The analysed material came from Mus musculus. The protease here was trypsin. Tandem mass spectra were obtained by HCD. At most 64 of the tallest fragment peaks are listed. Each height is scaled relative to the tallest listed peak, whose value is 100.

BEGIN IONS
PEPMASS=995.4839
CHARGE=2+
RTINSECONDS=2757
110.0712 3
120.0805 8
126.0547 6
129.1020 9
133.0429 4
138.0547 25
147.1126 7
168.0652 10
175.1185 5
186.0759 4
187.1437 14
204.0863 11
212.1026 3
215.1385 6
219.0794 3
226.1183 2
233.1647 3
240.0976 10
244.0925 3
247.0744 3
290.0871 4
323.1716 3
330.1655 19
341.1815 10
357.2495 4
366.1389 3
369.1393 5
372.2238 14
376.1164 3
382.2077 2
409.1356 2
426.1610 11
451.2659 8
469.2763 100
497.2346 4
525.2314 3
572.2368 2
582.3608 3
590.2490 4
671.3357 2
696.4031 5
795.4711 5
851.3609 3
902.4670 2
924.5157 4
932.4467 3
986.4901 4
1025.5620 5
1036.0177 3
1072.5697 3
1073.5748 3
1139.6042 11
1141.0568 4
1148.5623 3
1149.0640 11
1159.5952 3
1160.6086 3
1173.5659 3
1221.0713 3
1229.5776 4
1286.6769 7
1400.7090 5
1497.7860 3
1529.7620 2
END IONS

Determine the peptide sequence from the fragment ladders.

Converting the precursor at m/z 995.4839 (2+) to neutral mass gives 1988.953 Da.

y ions in order from the C-terminus, measured from water plus a proton (19.018):
y1 147.1126: +128.0948 = K
y? 372.2238: +225.1112 = possibly P + Q
y? 469.2763: +97.0525 = P
y? 582.3608: +113.0845 = L/I
y? 696.4031: +114.0423 = N
y? 795.4711: +99.0680 = V
y? 924.5157: +129.0446 = E
y? 1025.5620: +101.0463 = T
y? 1139.6042: +114.0422 = N
y? 1286.6769: +147.0727 = F
y? 1400.7090: +114.0321 = N
y? 1529.7620: +129.0530 = E
Taking the last y ion from MH+ leaves 460.20 = a stretch of undetermined residues

b ions in order from the N-terminus, measured from a proton (1.007):
b2 215.1385: +214.1312 = possibly L/I + T
b3 330.1655: +115.0270 = D
b5 590.2490: +260.0835 = possibly E + M
b7 851.3609: +261.1119 = possibly F + N

From b 330.1655, y 1529.7620 and the neutral mass: 131.04 = M

What the steps support is [214.1312]DMENFNTEVNLP[225.1112]K; they leave the rest open. L = Leu or Ile.

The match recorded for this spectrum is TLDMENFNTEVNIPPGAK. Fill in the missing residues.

Gap 214.1312 -> TL (214.132)
Gap 225.1112 -> PGA (225.111)
The whole peptide comes to 1988.951 Da, against 1988.953 measured.

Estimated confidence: almost certain
Fragment annotation: 147.11 [y(1)]; 372.22 [y(4)]; 469.28 [y(5)]; 582.36 [y(6)]; 696.40 [y(7)]; 795.47 [y(8)]; 924.52 [y(9)]; 1025.56 [y(10)]; 1139.60 [y(11)]; 1286.68 [y(12)]; 1400.71 [y(13)]; 1529.76 [y(14)]; 215.14 [b(2)]; 330.17 [b(3)]; 590.25 [b(5)]; 851.36 [b(7)]; 129.10 [y(1)-H2O]; 572.24 [b(5)-H2O]; 187.14 [a(2)]; 219.08 [DM-CO internal]; 226.12 [PGA internal]; 244.09 [EN internal]; 247.07 [DM internal]; 323.17 [PPGA internal]; 376.12 [DME internal]; 120.08 [imm. F]